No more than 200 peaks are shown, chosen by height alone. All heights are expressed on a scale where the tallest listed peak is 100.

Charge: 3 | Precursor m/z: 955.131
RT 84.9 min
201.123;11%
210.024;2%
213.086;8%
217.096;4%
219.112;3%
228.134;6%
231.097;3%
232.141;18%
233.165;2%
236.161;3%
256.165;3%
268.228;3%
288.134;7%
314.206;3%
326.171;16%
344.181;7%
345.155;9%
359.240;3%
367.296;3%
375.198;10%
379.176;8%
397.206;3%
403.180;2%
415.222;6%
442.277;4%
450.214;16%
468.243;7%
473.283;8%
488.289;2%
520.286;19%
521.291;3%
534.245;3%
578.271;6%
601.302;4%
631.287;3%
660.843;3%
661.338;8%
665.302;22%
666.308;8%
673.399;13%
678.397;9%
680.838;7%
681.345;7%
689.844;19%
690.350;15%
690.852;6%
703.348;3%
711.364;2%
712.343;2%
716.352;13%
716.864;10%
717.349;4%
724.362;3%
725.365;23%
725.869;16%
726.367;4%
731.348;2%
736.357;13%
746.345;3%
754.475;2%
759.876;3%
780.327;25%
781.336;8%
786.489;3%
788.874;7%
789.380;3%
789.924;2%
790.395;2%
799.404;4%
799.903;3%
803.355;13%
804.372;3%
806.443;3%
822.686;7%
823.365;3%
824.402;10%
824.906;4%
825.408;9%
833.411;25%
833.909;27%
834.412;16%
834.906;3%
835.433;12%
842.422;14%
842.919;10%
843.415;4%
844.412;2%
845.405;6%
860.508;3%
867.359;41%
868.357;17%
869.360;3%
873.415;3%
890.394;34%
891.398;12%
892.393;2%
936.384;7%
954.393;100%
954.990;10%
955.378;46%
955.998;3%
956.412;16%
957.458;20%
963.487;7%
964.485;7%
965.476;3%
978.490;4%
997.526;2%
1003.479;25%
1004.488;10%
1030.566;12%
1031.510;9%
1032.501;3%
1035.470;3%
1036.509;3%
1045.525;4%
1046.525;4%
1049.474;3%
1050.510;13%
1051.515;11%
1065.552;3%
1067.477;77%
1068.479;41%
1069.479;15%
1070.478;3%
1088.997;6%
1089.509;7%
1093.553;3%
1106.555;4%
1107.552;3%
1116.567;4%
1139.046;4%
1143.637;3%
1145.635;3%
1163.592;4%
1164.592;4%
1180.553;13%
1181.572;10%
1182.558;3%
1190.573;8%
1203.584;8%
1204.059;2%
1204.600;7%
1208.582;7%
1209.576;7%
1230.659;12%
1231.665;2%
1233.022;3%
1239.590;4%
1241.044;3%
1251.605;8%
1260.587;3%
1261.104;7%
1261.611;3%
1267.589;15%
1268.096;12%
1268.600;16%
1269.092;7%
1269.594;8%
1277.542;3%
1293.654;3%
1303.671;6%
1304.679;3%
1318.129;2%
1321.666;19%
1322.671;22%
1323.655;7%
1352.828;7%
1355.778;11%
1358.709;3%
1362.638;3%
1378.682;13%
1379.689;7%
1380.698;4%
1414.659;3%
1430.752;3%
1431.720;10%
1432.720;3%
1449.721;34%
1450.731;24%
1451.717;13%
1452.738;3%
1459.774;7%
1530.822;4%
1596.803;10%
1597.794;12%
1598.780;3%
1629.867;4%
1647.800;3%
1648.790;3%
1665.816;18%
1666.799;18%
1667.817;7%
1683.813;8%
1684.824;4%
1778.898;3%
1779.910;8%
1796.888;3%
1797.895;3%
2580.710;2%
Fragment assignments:
- 232.141: y2
- 379.176: y3
- 450.214: y4
- 578.271: y5
- 665.302: y6
- 780.327: y7
- 867.359: y8
- 1067.477: y10
- 534.245: y10^2+
- 1180.553: y11
- 1267.589: y12
- 1414.659: y13
- 231.097: b2
- 344.181: b3
- 415.222: b4
- 1093.553: b10
- 1208.582: b11
- 1321.666: b12
- 661.338: b12^2+
- 1378.682: b13
- 689.844: b13^2+
- 1449.721: b14
- 725.365: b14^2+
- 1596.803: b15
- 1683.813: b16
- 842.422: b16^2+
- 1796.888: b17
- 217.096: y4-NH3^2+
- 601.302: y6-CH4SO
- 890.394: y9-CH4SO
- 936.384: y9-H2O
- 1003.479: y10-CH4SO
- 1049.474: y10-H2O
- 1116.567: y11-CH4SO
- 1251.605: y24-H2O^2+
- 213.086: b2-H2O
- 326.171: b3-H2O
- 397.206: b4-H2O
- 468.243: b5-H2O
- 1190.573: b11-H2O
- 1303.671: b12-H2O
- 680.838: b13-H2O^2+
- 1431.720: b14-H2O
- 716.352: b14-H2O^2+
- 1665.816: b16-H2O
- 833.411: b16-H2O^2+
- 1778.898: b17-H2O
- 1065.552: a10
- 201.123: int. SI
- 219.112: int. AF
- 256.165: int. IAA
- 314.206: int. SII
- 403.180: int. ISSD
- 666.308: y6 isotope
- 681.345: b13-H2O^2+ isotope
- 690.350: b13^2+ isotope
- 690.852: b13^2+ 2nd isotope
- 725.869: b14^2+ isotope
- 726.367: b14^2+ 2nd isotope
- 781.336: y7 isotope
- 833.909: b16-H2O^2+ isotope
- 834.412: b16-H2O^2+ 2nd isotope
- 842.919: b16^2+ isotope
- 843.415: b16^2+ 2nd isotope
- 868.357: y8 isotope
- 869.360: y8 2nd isotope
- 891.398: y9-CH4SO isotope
- 1004.488: y10-CH4SO isotope
- 1068.479: y10 isotope
- 1069.479: y10 2nd isotope
- 1070.478: y10 3rd isotope
- 1209.576: b11 isotope
- 1268.600: y12 isotope
- 1269.594: y12 2nd isotope
- 1304.679: b12-H2O isotope
- 1322.671: b12 isotope
- 1379.689: b13 isotope
- 1380.698: b13 2nd isotope
- 1432.720: b14-H2O isotope
- 1450.731: b14 isotope
- 1597.794: b15 isotope
- 1684.824: b16 isotope
- 1797.895: b17 isotope
Candidate: ETIAAEDILHDLGAFSIISSDSQAM[Oxidation]GR
Estimated confidence: 0.99
Mods: oxidation on M25 | Chemical formula: C121H195N33O45S | Monoisotopic mass: 2862.3706 Da | Bond coverage: 18 of 26 | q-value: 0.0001 | Source protein: Urease subunit alpha (ureC, P73061) | Residues: 342-368 | Species: Synechocystis sp.

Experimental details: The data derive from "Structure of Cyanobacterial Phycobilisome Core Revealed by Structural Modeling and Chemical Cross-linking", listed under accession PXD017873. This one is from Synechocystis sp. PCC 6803 substr. GT-S. The digesting enzyme was trypsin. The data come from Q Exactive HF.